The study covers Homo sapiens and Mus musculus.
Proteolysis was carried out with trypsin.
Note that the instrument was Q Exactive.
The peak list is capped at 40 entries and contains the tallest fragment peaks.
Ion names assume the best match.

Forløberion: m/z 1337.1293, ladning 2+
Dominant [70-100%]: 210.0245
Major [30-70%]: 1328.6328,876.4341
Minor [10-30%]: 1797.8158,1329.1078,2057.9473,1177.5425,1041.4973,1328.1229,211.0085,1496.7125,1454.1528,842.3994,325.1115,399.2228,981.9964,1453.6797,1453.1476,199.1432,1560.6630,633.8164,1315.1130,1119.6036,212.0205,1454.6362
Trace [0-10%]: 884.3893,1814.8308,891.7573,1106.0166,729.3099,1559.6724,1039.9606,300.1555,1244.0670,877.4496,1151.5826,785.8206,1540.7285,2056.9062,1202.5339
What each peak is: 729.3099 = b6; 842.3994 = b7; 876.4341 = y7; 1041.4973 = y17++; 1106.0166 = y18++; 1177.5425 = y9; 1328.1229 = prec-H2O++; 1328.6328 = prec-H2O++ M+1; 1496.7125 = b13; 1797.8158 = b15; 1814.8308 = y15-NH3
Possible sequences:
- LGYEEHIPGQTRDWN[+0.9840]EELQTTR | 90%
Formula: C115H173N33O41 | Error: -1.0 ppm | Explained intensity: 34% | Bond coverage: 6 of 21 | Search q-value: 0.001